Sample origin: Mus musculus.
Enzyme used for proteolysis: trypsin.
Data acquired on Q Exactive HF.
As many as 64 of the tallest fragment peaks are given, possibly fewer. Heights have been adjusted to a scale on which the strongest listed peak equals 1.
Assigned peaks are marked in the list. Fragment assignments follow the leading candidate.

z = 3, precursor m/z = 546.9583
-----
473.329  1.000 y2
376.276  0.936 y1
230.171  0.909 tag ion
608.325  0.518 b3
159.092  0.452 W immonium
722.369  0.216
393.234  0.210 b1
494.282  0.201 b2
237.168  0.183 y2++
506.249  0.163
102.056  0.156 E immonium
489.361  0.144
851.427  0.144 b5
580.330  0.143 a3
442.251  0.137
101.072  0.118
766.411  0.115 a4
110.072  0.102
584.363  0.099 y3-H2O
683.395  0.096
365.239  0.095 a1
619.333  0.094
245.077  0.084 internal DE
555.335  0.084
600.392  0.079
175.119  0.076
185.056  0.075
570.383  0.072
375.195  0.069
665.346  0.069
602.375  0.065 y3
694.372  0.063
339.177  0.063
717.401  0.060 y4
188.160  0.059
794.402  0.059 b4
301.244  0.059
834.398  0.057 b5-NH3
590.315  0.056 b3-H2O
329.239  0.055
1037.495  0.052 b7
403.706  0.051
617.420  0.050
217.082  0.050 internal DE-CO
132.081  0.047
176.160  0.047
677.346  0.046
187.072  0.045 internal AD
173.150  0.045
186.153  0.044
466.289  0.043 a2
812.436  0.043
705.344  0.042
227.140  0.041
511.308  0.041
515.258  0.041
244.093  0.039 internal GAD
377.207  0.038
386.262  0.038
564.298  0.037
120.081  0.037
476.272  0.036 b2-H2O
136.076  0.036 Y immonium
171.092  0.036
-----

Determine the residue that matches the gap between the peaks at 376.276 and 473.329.
gap=97.053; residue=proline (P); residue mass=97.053

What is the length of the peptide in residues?
10 residues long.

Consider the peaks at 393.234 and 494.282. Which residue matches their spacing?
Observed difference: 101.048. Matching residue: threonine (T). Residue mass: 101.048.

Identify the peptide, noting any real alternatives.
[+229.1629]-YTNWGADEPK[+229.1629]
Match probability: 0.99
Alternatives: none

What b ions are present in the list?
b1, b2, b3, b4, b5 and b7.